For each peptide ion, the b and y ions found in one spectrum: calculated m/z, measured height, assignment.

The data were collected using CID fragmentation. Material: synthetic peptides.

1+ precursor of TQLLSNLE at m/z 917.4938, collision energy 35
343.20	6	b3
456.28	10	b4
462.22	4	y4
543.31	7	b5
575.30	11	y5
657.36	17	b6
688.39	24	y6
770.44	100	b7

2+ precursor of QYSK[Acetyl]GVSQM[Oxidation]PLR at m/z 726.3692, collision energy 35
292.13	4	b2
379.16	3	b3
385.26	36	y3
532.29	30	y4
534.24	2	b9++
537.29	11	y9++
549.27	4	b4
580.81	17	y10++
606.29	2	b5
660.35	28	y5
662.34	6	y11++
747.38	100	y6
792.39	2	b7
846.45	11	y7
903.47	61	y8
920.45	3	b8
1067.48	6	b9
1073.58	6	y9
1160.61	14	y10
1277.62	3	b11

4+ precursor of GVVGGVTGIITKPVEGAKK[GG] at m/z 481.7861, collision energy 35
157.10	3	b2
256.17	3	b3
313.19	3	b4
395.57	2	y10+++
421.74	4	y7++
452.27	3	y12+++
485.79	2	y8++
517.31	1	y4
518.98	3	y14+++
536.31	5	y9++
537.99	10	y15+++
556.99	39	y16+++
570.32	1	b7
590.36	100	b13++
592.85	9	y10++
649.40	2	y11++
677.91	4	y12++
728.43	4	y13++

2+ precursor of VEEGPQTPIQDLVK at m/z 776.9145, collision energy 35
229.12	3	b2
246.18	2	y2
358.16	4	b3
359.27	5	y3
415.18	4	b4
474.29	7	y4
512.24	1	b5
569.83	21	y10++
598.34	16	y11++
602.35	10	y5
640.29	9	b6
662.86	48	y12++
715.43	2	y6
727.38	7	y13++
741.34	23	b7
812.49	100	y7
913.54	33	y8
951.48	5	b9
1041.59	2	y9
1079.54	7	b10
1138.65	25	y10
1194.56	6	b11
1195.67	27	y11
1307.65	6	b12
1324.71	6	y12
1406.72	10	b13

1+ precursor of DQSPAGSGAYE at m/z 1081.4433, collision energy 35
428.18	1	b4
526.21	1	y5
556.24	5	b6
583.24	11	y6
643.27	8	b7
654.27	2	y7
700.29	4	b8
751.33	100	y8
771.33	30	b9
838.36	46	y9
934.39	52	b10
966.42	3	y10

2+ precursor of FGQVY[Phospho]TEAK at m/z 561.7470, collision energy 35
205.10	6	b2
218.15	13	y2
333.16	36	b3
347.19	3	y3
432.22	21	b4
448.24	19	y4
459.70	37	y7++
675.25	11	b5
691.27	100	y5
776.30	2	b6
790.34	91	y6
905.34	16	b7
918.40	3	y7
975.42	17	y8
976.38	11	b8

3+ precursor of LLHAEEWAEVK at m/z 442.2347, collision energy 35
147.11	14	y1
188.12	1	y3++
223.63	11	y4++
227.18	5	b2
246.18	100	y2
282.66	13	b5++
316.67	42	y5++
347.18	46	b6++
364.23	14	b3
375.22	39	y3
381.20	4	y6++
435.27	12	b4
446.26	21	y4
475.74	29	b8++
481.23	5	y8++
540.26	41	b9++
549.76	16	y9++
564.31	29	b5
589.80	12	b10++
606.31	60	y10++
632.34	76	y5
693.36	68	b6
761.38	12	y6
879.44	12	b7
950.47	6	b8
1079.52	2	b9

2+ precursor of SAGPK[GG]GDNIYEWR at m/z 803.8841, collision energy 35
361.20	13	y2
490.24	7	y3
555.29	5	b5
612.31	1	b6
647.81	5	y9++
653.30	16	y4
696.34	50	y10++
716.83	7	b12++
724.85	100	y11++
727.34	5	b7
760.37	4	y12++
766.39	3	y5
841.38	1	b8
880.43	9	y6
954.46	5	b9
995.46	5	y7
1052.48	29	y8
1117.53	4	b10
1246.57	6	b11
1294.62	1	y9
1432.65	2	b12

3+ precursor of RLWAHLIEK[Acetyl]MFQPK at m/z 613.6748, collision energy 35
228.64	1	b3++
244.17	12	y2
260.15	2	y4++
325.67	3	y5++
332.69	26	b5++
372.22	4	y3
389.23	26	b6++
410.72	4	y6++
445.77	13	b7++
456.27	4	b3
475.24	6	y7++
510.29	18	b8++
519.29	9	y4
527.31	14	b4
531.79	9	y8++
588.33	7	y9++
595.35	100	b9++
650.33	14	y5
656.86	5	y10++
660.87	17	b10++
664.37	22	b5
692.38	2	y11++
734.40	17	b11++
777.45	23	b6
785.42	8	y12++
798.43	46	b12++
820.44	15	y6
841.96	7	y13++
846.96	6	b13++
890.54	8	b7
949.48	23	y7
1019.58	1	b8
1062.57	18	y8
1175.65	4	y9

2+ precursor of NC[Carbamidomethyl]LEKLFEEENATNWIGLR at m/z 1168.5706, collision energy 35
345.22	11	y3
388.16	10	b3
458.31	11	y4
517.21	14	b4
644.39	22	y5
645.30	12	b5
646.79	4	b10++
739.34	1	b12++
758.39	55	b6
859.48	34	y7
905.45	19	b7
910.47	24	y15++
930.52	26	y8
974.99	8	y16++
1031.53	12	y17++
1034.50	18	b8
1044.56	43	y9
1111.55	9	y18++
1173.60	17	y10
1292.58	8	b10
1302.64	57	y11
1406.63	8	b11
1431.69	58	y12
1477.66	8	b12
1578.71	100	b13
1691.84	47	y14
1692.75	62	b14
1819.93	10	y15
1878.83	3	b15
1948.98	5	y16
1991.92	8	b16

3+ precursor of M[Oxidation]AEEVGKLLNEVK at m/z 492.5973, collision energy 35
147.11	4	y1
219.08	9	b2
245.14	2	y4++
246.18	38	y2
301.68	3	y5++
348.12	8	b3
358.22	12	y6++
375.22	3	y3
381.18	1	b7++
422.27	6	y7++
437.72	5	b8++
450.78	75	y8++
477.16	14	b4
500.31	21	y9++
551.28	8	b10++
564.83	29	y10++
576.23	10	b5
602.35	24	y5
615.81	11	b11++
629.36	100	y11++
633.25	8	b6
665.34	36	b12++
715.43	18	y6
761.35	7	b7
874.43	2	b8
900.55	1	y8
987.52	2	b9

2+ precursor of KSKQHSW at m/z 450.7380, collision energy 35
205.10	17	y1
216.13	5	b2
236.65	2	b4++
292.13	63	y2
305.18	7	b5++
343.17	3	y5++
344.23	8	b3
348.69	47	b6++
386.69	22	y6++
429.19	56	y3
472.29	10	b4
557.25	10	y4
609.35	49	b5
685.34	14	y5
696.38	18	b6
772.37	100	y6

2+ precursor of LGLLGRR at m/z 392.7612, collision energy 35
171.11	21	b2
175.12	94	y1
251.17	32	y4++
284.20	67	b3
307.71	64	y5++
331.22	4	y2
336.22	100	y6++
388.24	6	y3
397.28	3	b4
454.30	2	b5
501.33	43	y4
610.40	75	b6
614.41	7	y5
671.43	12	y6